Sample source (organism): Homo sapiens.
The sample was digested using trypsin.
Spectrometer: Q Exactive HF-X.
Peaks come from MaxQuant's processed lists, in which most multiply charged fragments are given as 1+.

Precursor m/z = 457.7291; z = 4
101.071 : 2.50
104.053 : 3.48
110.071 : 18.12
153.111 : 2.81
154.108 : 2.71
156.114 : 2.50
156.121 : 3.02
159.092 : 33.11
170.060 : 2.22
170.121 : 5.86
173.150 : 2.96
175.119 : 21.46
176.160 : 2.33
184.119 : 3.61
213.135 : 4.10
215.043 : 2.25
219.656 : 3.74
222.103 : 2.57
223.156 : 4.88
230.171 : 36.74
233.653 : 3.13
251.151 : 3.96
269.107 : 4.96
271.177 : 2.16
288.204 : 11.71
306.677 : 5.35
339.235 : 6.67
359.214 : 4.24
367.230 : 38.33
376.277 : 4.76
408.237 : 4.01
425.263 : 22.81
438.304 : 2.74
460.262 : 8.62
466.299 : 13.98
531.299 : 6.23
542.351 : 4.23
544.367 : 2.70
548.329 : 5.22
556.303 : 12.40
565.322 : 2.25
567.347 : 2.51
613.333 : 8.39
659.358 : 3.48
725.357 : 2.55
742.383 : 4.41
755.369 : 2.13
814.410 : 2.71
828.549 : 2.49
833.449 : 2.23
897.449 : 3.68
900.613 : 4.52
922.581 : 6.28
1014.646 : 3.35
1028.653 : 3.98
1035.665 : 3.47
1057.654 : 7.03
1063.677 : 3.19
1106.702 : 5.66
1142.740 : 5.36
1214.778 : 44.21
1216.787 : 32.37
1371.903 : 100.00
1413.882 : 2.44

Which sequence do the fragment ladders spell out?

The precursor is at m/z 457.7291, its charge is 4+, and its neutral mass is 1826.887 Da.

In the y series, reading runs from the C-terminus and begins at water plus a proton (19.018):
y1 175.119: +156.101 = R
y2 288.204: +113.085 = L/I
y3 425.263: +137.059 = H
y4 556.303: +131.040 = M
y5 742.383: +186.080 = W
The whole peptide (MH+) lies 1085.51 above the last y ion, matching a stretch of undetermined residues

From the N-terminus, the b series, with one proton (1.007) as its origin:
b1 367.230: +366.223 = H with the terminal +229.16
b2 466.299: +99.069 = V
b3 613.333: +147.034 = M(+15.99)
b5 814.410: +201.077 = a gap that fits N + S (order open)

Joining the ladders at b 814.410 and y 742.383: 272.11 = a stretch of undetermined residues

The steps fix [TMT6plex]-HVM[Oxidation](201.077 Da)(272.11 Da)WMHLR, where a mass stands for residues that they leave open. L stands for leucine or isoleucine, which have the same mass.

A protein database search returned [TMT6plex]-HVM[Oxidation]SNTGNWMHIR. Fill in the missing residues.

SN accounts for the 201.077 gap (calc. 201.075).
TGN accounts for the 272.11 gap (calc. 272.112).
Peptide mass: 1826.887 Da (calculated).

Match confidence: confident, 99%
Peak identities: 104.053 = imm M; 110.071 = imm H; 159.092 = imm W; 175.119 = y1; 184.119 = b1++; 213.135 = y3++; 230.171 = tag ion; 233.653 = b2++; 271.177 = y2-NH3; 288.204 = y2; 339.235 = a1; 367.230 = b1; 408.237 = y3-NH3; 425.263 = y3; 438.304 = a2; 466.299 = b2; 556.303 = y4; 613.333 = b3; 725.357 = y5-NH3; 742.383 = y5; 814.410 = b5; 897.449 = b6-H2O